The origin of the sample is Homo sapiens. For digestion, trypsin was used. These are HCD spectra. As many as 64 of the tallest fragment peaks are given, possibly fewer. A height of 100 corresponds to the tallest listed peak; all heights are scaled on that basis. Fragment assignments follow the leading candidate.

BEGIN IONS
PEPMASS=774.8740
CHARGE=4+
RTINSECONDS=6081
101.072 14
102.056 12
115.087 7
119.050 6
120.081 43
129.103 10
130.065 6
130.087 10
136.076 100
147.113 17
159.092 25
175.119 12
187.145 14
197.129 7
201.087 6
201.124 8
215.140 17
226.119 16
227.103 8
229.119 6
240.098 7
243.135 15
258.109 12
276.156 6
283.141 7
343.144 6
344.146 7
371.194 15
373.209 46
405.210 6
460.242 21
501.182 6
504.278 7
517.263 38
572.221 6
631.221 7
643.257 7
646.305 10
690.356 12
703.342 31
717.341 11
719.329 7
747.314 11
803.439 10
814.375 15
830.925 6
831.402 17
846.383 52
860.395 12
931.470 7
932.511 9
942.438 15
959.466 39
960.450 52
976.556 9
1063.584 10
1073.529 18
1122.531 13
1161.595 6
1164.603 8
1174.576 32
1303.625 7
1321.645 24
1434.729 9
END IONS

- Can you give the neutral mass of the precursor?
  3095.467 Da, the result of (m/z minus 1.00728) times 4.

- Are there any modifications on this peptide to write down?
  Negative.

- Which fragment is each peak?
  - imm(Q), 101.072
- imm(E), 102.056
- imm(F), 120.081
- y1-H2O, 129.103
- y1-NH3, 130.087
- imm(Y), 136.076
- y1, 147.113
- imm(W), 159.092
- internal-TI-CO, 187.145
- b2, 197.129
- internal-AE, 201.087
- internal-TI, 215.140
- internal-PQ, 226.119
- internal-PE, 227.103
- internal-EQ-H2O, 240.098
- internal-EL, 243.135
- internal-EQ, 258.109
- y2, 276.156
- internal-GPQ, 283.141
- internal-PMN, 343.144
- internal-IEQ, 371.194
- y3, 373.209
- y4, 460.242
- y5, 517.263
- b6, 646.305
- y6, 703.342
- b7, 717.341
- y7-NH3, 814.375
- y7, 831.402
- b8, 846.383
- a9, 931.470
- b9-NH3, 942.438
- b9, 959.466
- y8, 960.450
- y9, 1073.529
- b10, 1122.531
- y10, 1174.576
- y11-H2O, 1303.625
- y11, 1321.645
- y12, 1434.729

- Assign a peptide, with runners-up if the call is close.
  VPMNGFAELYGSNGPQLFTIEQWGSPEK (0.99)

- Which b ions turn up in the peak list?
  b2, b6, b7, b8, b9 and b10.

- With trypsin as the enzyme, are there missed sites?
  No.

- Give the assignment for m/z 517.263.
  The ion y5 gives the peak at m/z 517.263; it corresponds to the last 5 residues (GSPEK), charge 1+.